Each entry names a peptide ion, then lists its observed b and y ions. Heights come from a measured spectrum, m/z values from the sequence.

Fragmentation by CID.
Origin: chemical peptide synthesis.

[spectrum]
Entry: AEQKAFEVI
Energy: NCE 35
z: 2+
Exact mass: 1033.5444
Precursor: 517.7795
201.087 [9] b2+
229.124 [2] b4++
231.170 [16] y2+
329.146 [5] b3+
338.177 [1] b6++
360.213 [7] y3+
402.698 [6] b7++
417.740 [8] y7++
452.232 [100] b8++
457.241 [6] b4+
482.261 [2] y8++
507.281 [6] y4+
528.278 [5] b5+
578.318 [2] y5+
675.346 [19] b6+
706.413 [6] y6+
804.389 [43] b7+
834.472 [16] y7+
903.457 [58] b8+

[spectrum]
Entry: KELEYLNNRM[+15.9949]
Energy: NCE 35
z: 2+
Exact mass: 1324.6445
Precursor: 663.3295
258.145 [16] b2+
322.154 [4] y2+
332.166 [1] y5++
332.171 [1] b5++
371.229 [14] b3+
413.697 [1] y6++
436.197 [14] y3+
478.219 [1] y7++
500.271 [20] b4+
502.756 [2] b8++
550.240 [56] y4+
580.807 [30] b9++
599.282 [78] y9++
663.324 [1] y5+
663.335 [1] b5+
776.419 [27] b6+
826.388 [100] y6+
890.462 [7] b7+
955.430 [51] y7+
1004.505 [32] b8+
1068.514 [75] y8+
1160.606 [7] b9+
1197.557 [52] y9+

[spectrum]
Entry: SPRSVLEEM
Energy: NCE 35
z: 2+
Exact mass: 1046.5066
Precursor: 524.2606
150.058 [10] y1+
185.092 [1] b2+
264.150 [1] b5++
279.101 [23] y2+
320.692 [1] b6++
341.193 [10] b3+
385.214 [9] b7++
408.144 [17] y3+
428.225 [7] b4+
432.218 [6] y7++
449.735 [100] b8++
527.294 [1] b5+
620.296 [3] y5+
640.378 [54] b6+
707.328 [4] y6+
769.420 [91] b7+
863.429 [3] y7+
898.463 [84] b8+
960.482 [1] y8+

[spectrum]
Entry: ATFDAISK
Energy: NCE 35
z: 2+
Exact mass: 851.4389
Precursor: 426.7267
147.113 [1] y1+
173.092 [27] b2+
234.145 [5] y2+
267.150 [1] y5++
320.160 [1] b3+
340.684 [12] y6++
347.229 [2] y3+
391.208 [9] y7++
418.266 [100] y4+
435.187 [1] b4+
506.225 [1] b5+
533.293 [14] y5+
619.309 [3] b6+
680.361 [82] y6+
706.341 [1] b7+
781.409 [3] y7+

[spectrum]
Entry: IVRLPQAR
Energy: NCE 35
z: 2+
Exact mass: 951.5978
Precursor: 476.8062
175.119 [33] y1+
213.160 [17] b2+
236.137 [1] y4++
246.156 [6] y2+
290.202 [4] b5++
354.232 [9] b6++
369.261 [76] b3+
370.730 [23] y6++
374.215 [7] y3+
389.750 [7] b7++
420.264 [24] y7++
471.267 [100] y4+
482.345 [10] b4+
579.398 [20] b5+
584.352 [95] y5+
707.456 [33] b6+
740.453 [3] y6+
778.493 [57] b7+
839.521 [1] y7+

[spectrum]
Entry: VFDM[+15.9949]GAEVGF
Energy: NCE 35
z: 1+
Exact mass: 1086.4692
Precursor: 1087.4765
322.176 [1] y3+
362.171 [1] b3+
451.219 [1] y4+
509.206 [3] b4+
522.256 [1] y5+
566.228 [2] b5+
579.277 [1] y6+
637.265 [9] b6+
726.313 [4] y7+
766.308 [36] b7+
841.340 [9] y8+
865.376 [100] b8+
922.398 [46] b9+
988.408 [1] y9+

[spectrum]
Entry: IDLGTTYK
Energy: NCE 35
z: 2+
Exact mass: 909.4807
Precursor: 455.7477
147.113 [1] y1+
229.118 [39] b2+
285.150 [1] y5++
310.176 [2] y2+
342.202 [13] b3+
399.206 [2] y7++
399.224 [2] b4+
411.224 [3] y3+
500.271 [1] b5+
512.271 [4] y4+
569.293 [35] y5+
601.319 [1] b6+
682.377 [100] y6+
764.383 [1] b7+
797.404 [25] y7+

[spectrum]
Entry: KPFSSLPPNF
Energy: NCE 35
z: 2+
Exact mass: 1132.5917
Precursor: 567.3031
166.086 [1] y1+
226.155 [3] b2+
280.129 [1] y2+
373.223 [2] b3+
377.182 [10] y3+
379.216 [2] b7++
427.742 [3] b8++
460.255 [2] b4+
474.235 [100] y4+
484.764 [14] b9++
547.287 [2] b5+
587.319 [2] y5+
660.372 [99] b6+
674.351 [1] y6+
757.424 [13] b7+
761.383 [1] y7+
854.477 [1] b8+
908.451 [3] y8+
968.520 [8] b9+
1005.504 [1] y9+

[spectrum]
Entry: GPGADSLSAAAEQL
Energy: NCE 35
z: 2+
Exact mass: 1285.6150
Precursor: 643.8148
212.103 [1] b3+
260.160 [17] y2+
283.140 [4] b4+
389.203 [25] y3+
398.167 [7] b5+
460.240 [55] y4+
485.199 [4] b6+
531.277 [36] y5+
598.283 [36] b7+
602.314 [19] y6+
685.315 [19] b8+
689.346 [29] y7+
756.352 [38] b9+
802.430 [3] y8+
827.389 [100] b10+
889.463 [4] y9+
898.427 [73] b11+
1004.490 [7] y10+
1027.469 [37] b12+
1075.527 [1] y11+
1132.548 [1] y12+
1155.528 [9] b13+
1229.601 [1] y13+

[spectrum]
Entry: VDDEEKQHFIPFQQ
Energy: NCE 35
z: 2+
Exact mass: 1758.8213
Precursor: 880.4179
275.135 [2] y2+
330.130 [1] b3+
422.203 [1] y3+
459.172 [1] b4+
491.217 [1] b8++
519.256 [50] y4+
588.215 [2] b5+
621.293 [1] b10++
632.340 [9] y5+
651.336 [1] y10++
715.857 [2] y11++
716.310 [4] b6+
743.354 [3] b12++
773.370 [11] y12++
779.409 [2] y6+
807.383 [16] b13++
830.884 [1] y13++
844.368 [5] b7+
916.468 [3] y7+
981.427 [5] b8+
1044.526 [1] y8+
1128.496 [10] b9+
1172.621 [3] y9+
1241.580 [100] b10+
1301.664 [1] y10+
1338.632 [1] b11+
1430.706 [1] y11+
1485.701 [3] b12+
1545.733 [1] y12+